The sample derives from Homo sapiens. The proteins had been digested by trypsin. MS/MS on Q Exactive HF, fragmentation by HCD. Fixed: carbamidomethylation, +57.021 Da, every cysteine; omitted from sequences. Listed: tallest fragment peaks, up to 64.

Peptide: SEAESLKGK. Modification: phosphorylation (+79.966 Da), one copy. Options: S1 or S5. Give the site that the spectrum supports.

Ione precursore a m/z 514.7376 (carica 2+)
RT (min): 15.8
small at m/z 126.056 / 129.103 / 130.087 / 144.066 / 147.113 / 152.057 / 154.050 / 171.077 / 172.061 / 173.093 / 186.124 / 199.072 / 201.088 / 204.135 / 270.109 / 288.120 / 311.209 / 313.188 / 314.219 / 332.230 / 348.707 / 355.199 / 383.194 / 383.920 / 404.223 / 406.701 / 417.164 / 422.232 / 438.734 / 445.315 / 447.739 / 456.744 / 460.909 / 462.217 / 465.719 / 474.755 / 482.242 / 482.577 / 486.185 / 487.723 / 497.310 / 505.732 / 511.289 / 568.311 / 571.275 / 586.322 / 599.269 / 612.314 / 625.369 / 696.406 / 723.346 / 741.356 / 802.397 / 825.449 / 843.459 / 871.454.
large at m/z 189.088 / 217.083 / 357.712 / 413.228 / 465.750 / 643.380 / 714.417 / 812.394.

S5 fits b2 at 217.083, b3 at 288.120 and y7 at 812.394; the alternative, S1, fails to. The peptide is SEAES[+79.9663]LKGK; the site is S5.

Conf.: almost certain
Assigned peaks: 129.103 y1-H2O, 130.087 y1-NH3, 147.113 y1, 173.093 internal EA-CO, 186.124 y2-H2O, 189.088 a2, 199.072 b2-H2O, 201.088 internal EA, 204.135 y2, 217.083 b2, 270.109 b3-H2O, 288.120 b3, 314.219 y3-H2O, 332.230 y3, 357.712 y7-H3PO4 2+, 406.701 y7 2+, 417.164 b4, 422.232 y8-H3PO4 2+, 445.315 y4, 462.217 y8-H2O 2+, 465.750 parent-H3PO4 2+, 486.185 b5-H3PO4, 505.732 parent-H2O 2+, 599.269 b6-H3PO4, 612.314 y5, 643.380 y6-H3PO4, 714.417 y7-H3PO4, 723.346 y6-H2O, 741.356 y6, 812.394 y7, 843.459 y8-H3PO4